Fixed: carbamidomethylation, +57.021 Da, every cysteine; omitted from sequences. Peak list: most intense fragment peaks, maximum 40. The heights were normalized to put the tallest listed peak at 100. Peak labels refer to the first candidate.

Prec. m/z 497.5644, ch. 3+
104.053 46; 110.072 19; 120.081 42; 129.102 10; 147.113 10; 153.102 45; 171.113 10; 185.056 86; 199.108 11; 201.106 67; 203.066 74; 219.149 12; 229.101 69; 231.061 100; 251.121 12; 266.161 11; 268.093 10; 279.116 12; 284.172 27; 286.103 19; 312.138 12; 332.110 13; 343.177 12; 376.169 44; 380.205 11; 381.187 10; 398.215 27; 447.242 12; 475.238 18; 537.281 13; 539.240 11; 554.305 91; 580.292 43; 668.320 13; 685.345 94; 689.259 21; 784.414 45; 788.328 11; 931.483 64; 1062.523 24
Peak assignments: 147.113 = y1 +K, 284.172 = y2 +H, 398.215 = y3 +N, 554.305 = y5 +GV, 685.345 = y6 +M, 343.177 = y6²⁺, 784.414 = y7 +V, 931.483 = y8 +F, 1062.523 = y9 +M, 580.292 = y10²⁺ +P, 231.061 = b2 +DD, 332.110 = b3 +T, 129.102 = y1-H2O, 266.161 = y2-H2O, 380.205 = y3-H2O, 381.187 = y3-NH3, 537.281 = y5-NH3, 668.320 = y6-NH3, 689.259 = b6-H2O, 788.328 = b7-H2O, 203.066 = a2, 171.113 = int TP-CO, 199.108 = int TP, 201.106 = int PM-CO, 229.101 = int PM, 251.121 = int MF-CO, 279.116 = int MF, 376.169 = int PMF, 475.238 = int PMFV, 104.053 = immonium M, 110.072 = immonium H, 120.081 = immonium F
Suggested sequence: DDTPMFVMGVNHK
Confidence: very high
Molecular formula: C64H99N17O20S2
Bonds covered: 10 of 12
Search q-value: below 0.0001
Precursor neutral mass: 1489.671 Da
Residues whose order the peaks leave open: G9-V10

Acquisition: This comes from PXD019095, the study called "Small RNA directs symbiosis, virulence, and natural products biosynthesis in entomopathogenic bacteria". The sample derives from Photorhabdus laumondii. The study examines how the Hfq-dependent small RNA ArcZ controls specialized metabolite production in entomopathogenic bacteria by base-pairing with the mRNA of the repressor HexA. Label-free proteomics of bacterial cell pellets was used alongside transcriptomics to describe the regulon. Protease for the digest: trypsin. The spectra were recorded on Q Exactive.